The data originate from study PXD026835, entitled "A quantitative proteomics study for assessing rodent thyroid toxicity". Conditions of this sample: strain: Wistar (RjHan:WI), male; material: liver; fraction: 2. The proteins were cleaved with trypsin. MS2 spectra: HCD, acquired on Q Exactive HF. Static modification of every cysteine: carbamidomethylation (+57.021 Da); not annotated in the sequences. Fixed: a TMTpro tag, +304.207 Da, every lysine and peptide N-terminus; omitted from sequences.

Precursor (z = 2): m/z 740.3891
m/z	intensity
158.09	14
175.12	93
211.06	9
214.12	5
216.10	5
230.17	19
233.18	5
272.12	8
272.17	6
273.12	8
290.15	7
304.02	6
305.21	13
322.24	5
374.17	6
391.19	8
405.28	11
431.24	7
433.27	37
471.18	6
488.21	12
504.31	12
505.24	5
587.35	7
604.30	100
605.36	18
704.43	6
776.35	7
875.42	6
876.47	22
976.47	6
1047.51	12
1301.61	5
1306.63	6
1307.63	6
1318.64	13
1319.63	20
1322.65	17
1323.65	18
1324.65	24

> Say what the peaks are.
158.09	y1-NH3
175.12	y1
214.12	int(VN)
216.10	int(NT)
272.12	int(VGD)
273.12	y2-NH3
290.15	y2
305.21	whole tag
374.17	y3-NH3
391.19	y3
405.28	a1
433.27	b1
488.21	y4-NH3
504.31	b2
505.24	y4
587.35	b3-H2O
604.30	y5
605.36	b3
704.43	b4
776.35	y7
875.42	y8
876.47	b6
976.47	y9
1047.51	y10

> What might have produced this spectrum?
QATVGDVNTDR (secure)

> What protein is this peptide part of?
Acyl-CoA-binding protein (Dbi, P11030), residues 34 to 44 (not unique: other genes encoding it, 2).

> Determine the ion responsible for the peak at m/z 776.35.
The ion y7 accounts for m/z 776.35: the last 7 residues (GDVNTDR), charge 1+.